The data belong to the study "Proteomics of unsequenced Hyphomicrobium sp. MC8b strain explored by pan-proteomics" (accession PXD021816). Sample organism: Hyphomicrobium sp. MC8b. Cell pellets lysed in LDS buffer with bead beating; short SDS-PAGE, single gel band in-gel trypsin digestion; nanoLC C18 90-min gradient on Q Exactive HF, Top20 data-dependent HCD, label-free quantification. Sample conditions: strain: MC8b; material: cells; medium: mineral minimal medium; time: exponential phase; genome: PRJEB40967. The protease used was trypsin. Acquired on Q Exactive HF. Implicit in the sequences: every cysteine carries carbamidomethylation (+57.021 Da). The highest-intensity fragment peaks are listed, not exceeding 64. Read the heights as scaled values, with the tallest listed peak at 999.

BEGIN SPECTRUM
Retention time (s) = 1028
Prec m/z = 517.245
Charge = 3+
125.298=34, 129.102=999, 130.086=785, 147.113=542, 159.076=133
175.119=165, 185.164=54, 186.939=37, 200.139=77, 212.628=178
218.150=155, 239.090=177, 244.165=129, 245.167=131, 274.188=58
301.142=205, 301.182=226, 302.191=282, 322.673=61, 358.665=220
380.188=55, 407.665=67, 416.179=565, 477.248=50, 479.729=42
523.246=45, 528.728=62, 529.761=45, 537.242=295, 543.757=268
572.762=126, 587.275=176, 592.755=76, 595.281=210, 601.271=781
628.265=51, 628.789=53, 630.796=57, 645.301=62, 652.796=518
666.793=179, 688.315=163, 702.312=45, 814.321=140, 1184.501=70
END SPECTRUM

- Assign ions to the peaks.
  - y1 +K, 147.113
- y2 +A, 218.150
- y5 +AGM, 477.248
- b6^2, 358.665
- b7^2 +D, 416.179
- b9^2 +LE, 537.242
- b10^2 +A, 572.762
- b11^2 +G, 601.271
- b12^2 +M, 666.793
- b13^2 +A, 702.312
- y1-18, 129.102
- y1-17, 130.086
- y2-18, 200.139
- y11-17^2, 645.301
- b7-17, 814.321
- b7-17^2, 407.665
- b9-17^2, 528.728
- b11-17, 1184.501
- b11-17^2, 592.755
- a2, 159.076

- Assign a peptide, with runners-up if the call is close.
  1) DAGRRCDLEAGMAK 0.99

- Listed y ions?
  y1, y2 and y5.

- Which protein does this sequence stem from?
  (2S)-methylsuccinyl-CoA dehydrogenase (SAMN04488557_0101, A0A1I7MTN7, Hyphomicrobium facile), residues 484 to 497 (shared; other genes: 1).

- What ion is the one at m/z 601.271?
  m/z: 601.271 | Ion: b11^2 | Description: the first 11 residues (DAGRRCDLEAG), charge 2+